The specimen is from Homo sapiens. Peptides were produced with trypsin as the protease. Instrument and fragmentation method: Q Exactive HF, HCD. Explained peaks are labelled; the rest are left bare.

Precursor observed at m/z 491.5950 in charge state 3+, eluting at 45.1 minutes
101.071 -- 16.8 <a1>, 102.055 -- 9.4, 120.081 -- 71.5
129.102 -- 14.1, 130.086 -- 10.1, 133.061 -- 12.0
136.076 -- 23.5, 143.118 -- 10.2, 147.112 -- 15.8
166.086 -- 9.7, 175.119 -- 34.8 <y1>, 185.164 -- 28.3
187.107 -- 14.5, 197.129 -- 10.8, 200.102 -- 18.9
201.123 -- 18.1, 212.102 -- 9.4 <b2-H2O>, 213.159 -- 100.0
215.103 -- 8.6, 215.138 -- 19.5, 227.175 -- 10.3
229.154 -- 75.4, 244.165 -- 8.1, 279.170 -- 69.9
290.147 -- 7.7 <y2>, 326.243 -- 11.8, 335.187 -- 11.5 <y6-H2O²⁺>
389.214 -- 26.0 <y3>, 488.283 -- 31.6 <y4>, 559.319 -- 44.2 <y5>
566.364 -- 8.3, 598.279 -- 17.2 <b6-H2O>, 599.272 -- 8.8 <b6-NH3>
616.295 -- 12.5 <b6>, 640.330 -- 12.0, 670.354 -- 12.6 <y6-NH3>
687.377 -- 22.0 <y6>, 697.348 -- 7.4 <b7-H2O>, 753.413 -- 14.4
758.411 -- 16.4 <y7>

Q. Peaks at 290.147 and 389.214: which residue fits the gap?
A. The distance between the peaks is 99.067, which fits the residue mass of valine (V), 99.068.

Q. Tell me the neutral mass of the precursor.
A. A neutral mass of 1471.763 Da follows from (m/z − 1.00728) × 3.

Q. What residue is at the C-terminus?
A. Residue: arginine (R).

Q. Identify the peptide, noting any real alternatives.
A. QTSLDAVAQAVVDR
Probability: 99%

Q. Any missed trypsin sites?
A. No missed cleavages.

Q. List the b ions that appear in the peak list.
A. b6.

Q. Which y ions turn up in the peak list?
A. y1, y2, y3, y4, y5, y6 and y7.